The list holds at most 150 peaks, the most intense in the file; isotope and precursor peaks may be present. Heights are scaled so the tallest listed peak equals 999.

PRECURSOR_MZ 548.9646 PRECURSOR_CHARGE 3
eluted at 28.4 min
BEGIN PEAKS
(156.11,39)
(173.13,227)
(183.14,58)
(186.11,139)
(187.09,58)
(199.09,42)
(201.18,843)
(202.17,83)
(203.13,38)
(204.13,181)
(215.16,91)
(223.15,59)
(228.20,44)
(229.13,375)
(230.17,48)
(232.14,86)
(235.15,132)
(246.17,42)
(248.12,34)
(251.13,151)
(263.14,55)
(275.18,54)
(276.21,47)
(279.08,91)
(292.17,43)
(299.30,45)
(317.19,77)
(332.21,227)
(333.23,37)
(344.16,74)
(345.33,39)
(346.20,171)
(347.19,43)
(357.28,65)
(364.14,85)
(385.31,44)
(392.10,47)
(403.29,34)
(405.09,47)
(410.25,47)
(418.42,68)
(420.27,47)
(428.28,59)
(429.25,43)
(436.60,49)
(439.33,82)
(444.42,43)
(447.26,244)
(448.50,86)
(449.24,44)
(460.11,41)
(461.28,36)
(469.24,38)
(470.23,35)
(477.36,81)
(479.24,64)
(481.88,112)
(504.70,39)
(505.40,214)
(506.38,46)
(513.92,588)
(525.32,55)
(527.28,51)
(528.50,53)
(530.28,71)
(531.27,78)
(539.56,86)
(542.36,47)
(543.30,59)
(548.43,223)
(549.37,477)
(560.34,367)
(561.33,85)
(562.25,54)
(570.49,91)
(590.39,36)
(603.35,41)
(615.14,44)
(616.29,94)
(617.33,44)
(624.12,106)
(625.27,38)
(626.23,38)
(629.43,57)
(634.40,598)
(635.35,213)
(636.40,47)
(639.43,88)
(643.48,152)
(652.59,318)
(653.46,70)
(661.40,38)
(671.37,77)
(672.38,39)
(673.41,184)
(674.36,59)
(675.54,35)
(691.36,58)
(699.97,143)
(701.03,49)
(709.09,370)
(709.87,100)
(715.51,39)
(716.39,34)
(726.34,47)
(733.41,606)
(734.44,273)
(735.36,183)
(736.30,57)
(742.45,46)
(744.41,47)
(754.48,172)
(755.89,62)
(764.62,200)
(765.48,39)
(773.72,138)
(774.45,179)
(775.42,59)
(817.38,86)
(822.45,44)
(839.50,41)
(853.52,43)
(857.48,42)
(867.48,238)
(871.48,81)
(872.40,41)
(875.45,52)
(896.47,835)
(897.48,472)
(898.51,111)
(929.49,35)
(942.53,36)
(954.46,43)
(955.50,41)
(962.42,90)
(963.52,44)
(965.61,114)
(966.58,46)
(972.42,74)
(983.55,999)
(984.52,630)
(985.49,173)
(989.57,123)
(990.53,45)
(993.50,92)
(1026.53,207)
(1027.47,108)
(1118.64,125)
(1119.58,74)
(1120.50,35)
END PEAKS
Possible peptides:
  VEIGKENTTIIDGAGK	0.99
Elemental formula: C70H121N19O26 | Theoretical neutral mass: 1643.8730 Da | Matched intensity: 26% | Order not shown by the fragments: G15-K16
Peaks accounted for:
186.11	y2-H2O
201.18	a2
204.13	y2
229.13	b2
275.18	y3
332.21	y4
447.26	y5
527.28	b5
560.34	y6
561.33	y6 isotope
624.12	y12++
643.48	y13-H2O++
652.59	y13++
673.41	y7
674.36	y7 isotope
709.09	y14++
764.62	y15-H2O++
773.72	y15++
774.45	y8
775.42	y8 isotope
871.48	b8
872.40	b8 isotope
875.45	y9
989.57	y10
990.53	y10 isotope
1118.64	y11
1119.58	y11 isotope

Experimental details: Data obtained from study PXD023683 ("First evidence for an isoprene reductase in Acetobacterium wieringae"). Sample conditions: organism: enrichment culture (Acetobacterium wieringae and Comamonas sp.); material: cells; medium: H2/bicarbonate minimal medium; treatment: no isoprene; time: 10 days. Digestion protease: trypsin. Fragmentation: HCD; instrument: Orbitrap Fusion Lumos. Fragments were measured at unit resolution, so match them within 0.5 m/z.